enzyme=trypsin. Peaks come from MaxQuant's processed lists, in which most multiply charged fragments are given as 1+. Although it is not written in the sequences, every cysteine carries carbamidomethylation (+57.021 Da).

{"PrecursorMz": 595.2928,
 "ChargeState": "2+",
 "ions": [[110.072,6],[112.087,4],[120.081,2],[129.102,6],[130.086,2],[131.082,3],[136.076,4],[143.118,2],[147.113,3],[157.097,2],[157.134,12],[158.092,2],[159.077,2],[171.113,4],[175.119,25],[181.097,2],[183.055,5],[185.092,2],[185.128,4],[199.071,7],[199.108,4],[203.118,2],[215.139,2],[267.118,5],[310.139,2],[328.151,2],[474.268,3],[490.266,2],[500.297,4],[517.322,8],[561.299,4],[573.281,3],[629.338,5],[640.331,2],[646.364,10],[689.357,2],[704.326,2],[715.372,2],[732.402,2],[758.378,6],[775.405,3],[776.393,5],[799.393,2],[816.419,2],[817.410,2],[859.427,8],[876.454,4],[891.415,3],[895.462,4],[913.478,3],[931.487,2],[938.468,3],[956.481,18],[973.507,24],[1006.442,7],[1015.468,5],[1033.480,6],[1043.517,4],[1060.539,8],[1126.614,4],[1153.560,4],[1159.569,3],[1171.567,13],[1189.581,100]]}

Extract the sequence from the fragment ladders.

The precursor, m/z 595.2928 with charge state 2+, has neutral mass 1188.571 Da.

y series | from C-terminus | start H2O + H+ (19.018):
y1 175.119: +156.101 = R
y? 517.322: +342.203 = a gap, left open
y? 646.364: +129.042 = E
y? 775.405: +129.041 = E
y? 876.454: +101.049 = T
y? 973.507: +97.053 = P
y? 1060.539: +87.032 = S
MH+ minus the last y ion: 129.04 = maybe E

Putting the steps together: [gap 129.04]SPTEE[gap 342.203]R. This is not a full sequence.

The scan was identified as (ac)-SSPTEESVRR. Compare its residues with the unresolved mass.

129.04 = (ac)-S (calculated 129.043)
342.203 = SVR (calculated 342.202)
The peptide's calculated mass is 1188.573 Da.

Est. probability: 0.99
Annotated peaks:
m/z 112.087: imm. R-NH3
m/z 158.092: y(1)-NH3
m/z 175.119: y(1)
m/z 199.071: b(2)-H2O
m/z 310.139: internal PTE-H2O
m/z 328.151: internal PTE
m/z 500.297: y(4)-NH3
m/z 517.322: y(4)
m/z 629.338: y(5)-NH3
m/z 646.364: y(5)
m/z 758.378: y(6)-NH3
m/z 775.405: y(6)
m/z 859.427: y(7)-NH3
m/z 876.454: y(7)
m/z 956.481: y(8)-NH3
m/z 973.507: y(8)
m/z 1015.468: b(9)
m/z 1043.517: y(9)-NH3
m/z 1060.539: y(9)
m/z 1189.581: parent